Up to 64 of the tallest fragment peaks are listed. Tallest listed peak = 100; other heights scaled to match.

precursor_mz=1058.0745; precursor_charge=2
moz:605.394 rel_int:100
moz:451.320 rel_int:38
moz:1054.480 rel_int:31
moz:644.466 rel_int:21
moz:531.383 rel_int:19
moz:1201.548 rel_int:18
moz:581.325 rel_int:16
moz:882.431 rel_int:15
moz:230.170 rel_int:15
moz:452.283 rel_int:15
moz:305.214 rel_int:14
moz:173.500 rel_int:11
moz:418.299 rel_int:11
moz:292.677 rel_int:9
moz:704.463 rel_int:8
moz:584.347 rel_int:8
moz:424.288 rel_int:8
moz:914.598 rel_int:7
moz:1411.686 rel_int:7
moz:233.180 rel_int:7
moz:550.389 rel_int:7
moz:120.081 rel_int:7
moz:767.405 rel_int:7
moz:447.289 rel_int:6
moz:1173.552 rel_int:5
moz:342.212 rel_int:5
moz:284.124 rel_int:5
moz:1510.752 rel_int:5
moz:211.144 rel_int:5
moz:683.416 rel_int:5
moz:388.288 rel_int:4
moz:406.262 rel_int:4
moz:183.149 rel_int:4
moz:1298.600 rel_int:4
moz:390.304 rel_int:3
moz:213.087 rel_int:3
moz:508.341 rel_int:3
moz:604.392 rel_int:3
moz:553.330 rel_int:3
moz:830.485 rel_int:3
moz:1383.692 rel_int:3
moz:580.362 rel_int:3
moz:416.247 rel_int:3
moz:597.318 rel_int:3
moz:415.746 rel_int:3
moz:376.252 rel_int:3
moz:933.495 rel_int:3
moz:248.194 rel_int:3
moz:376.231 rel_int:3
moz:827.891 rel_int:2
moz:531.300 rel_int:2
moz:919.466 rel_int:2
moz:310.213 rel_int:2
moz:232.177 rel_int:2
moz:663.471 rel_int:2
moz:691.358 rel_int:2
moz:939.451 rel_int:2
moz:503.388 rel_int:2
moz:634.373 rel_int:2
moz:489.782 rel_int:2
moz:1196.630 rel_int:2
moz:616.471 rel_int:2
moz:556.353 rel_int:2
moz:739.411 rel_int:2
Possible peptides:
  [+304.2071]-FEWDGDFPLVPGK[+304.2071] | 99%
Modifications: a TMTpro tag on the N-terminus and a TMTpro tag on K13; Formula: C89[13C]14H149N17[15N]4O26; Monoisotopic mass: 2114.1334 Da; Error: +0.5 ppm; Bonds covered: 12 of 12; Source protein: Apoptosis-associated tyrosine kinase (Aatk, A0ABK0M0C0); Residues: 1294-1306; Neutral mass: 2114.134 Da; Stretches of unproven order: none
Peaks accounted for:
* 605.394 = y3
* 451.320 = y1
* 1054.480 = b6
* 1201.548 = b7
* 581.325 = b2
* 882.431 = b4
* 452.283 = b1
* 305.214 = whole tag
* 704.463 = y4
* 424.288 = a1
* 914.598 = y6
* 1411.686 = b9
* 120.081 = imm(F)
* 767.405 = b3
* 1173.552 = a7
* 1510.752 = b10
* 211.144 = int. PL
* 183.149 = int. PL-CO
* 1298.600 = b8
* 508.341 = y2
* 553.330 = a2
* 1383.692 = a9
* 310.213 = int. PLV
* 939.451 = b5
* 739.411 = a3

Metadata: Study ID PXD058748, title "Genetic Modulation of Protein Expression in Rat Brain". Source organism: Rattus norvegicus. The proteins were cleaved with trypsin. For these measurements the instrument was Orbitrap Fusion and fragmentation was done by HCD.